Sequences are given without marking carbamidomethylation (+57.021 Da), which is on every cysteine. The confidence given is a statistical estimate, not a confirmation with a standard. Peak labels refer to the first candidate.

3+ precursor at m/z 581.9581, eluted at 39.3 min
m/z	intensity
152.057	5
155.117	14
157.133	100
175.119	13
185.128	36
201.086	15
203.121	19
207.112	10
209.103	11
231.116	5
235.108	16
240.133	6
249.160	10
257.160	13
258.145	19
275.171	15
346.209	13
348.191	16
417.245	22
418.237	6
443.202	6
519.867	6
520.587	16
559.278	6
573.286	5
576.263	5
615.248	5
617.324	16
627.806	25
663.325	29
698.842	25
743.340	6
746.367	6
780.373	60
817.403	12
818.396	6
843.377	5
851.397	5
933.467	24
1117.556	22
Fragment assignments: y2 +QK 275.17; y3 +A 346.21; y4 +A 417.25; y6 +AE 617.32; y7 +E 746.37; y8 +A 817.40; y11 +GDK 1117.56; y11++ 559.28; y12++ +H 627.81; y13++ +A 663.33; y14++ +A 698.84; y15++ +Y 780.37; y15+++ 520.59; b2 +AL 185.13; b3 +Y 348.19; y2-H2O 257.16; y2-NH3 258.15; a2 157.13; int. AE 201.09; int. YA-CO 207.11; int. AH 209.10; int. YA 235.11; int. YAAH 443.20
ID: ALYAAHGDKAEAEAAQK (0.99)
Theoretical neutral mass: 1742.8588 Da; Precursor mass error: -3.6 ppm; Bonds covered: 11 of 16; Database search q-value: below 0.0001; Protein: Uncharacterized protein (SPO1438, Q5LTH6); Position in protein: 41-57; Protein's organism: Ruegeria pomeroyi; Observed mass: 1742.852 Da; Residues the ladder does not order: A1-L2, G7-K9, A12-E13, Q16-K17

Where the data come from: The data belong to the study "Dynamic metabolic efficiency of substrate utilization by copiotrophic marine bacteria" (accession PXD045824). The study's record names Alteromonas macleodii and Ruegeria pomeroyi DSS-3. Two copiotrophic marine bacteria, Ruegeria pomeroyi DSS-3 and Alteromonas macleodii MIT1002, were grown in batch culture on glucose, acetate, or both at equal carbon equivalents. Growth, uptake, respiration and gene and protein expression were followed through the growth cycle to understand determinants of bacterial growth and carbon use efficiency. Proteomes of biological triplicates were measured by label-free LC-MS/MS. Conditions of this sample: strain: DSS-3; material: cells; medium: acetate. The proteins were cleaved with trypsin. What were the spectra measured on? Orbitrap Fusion.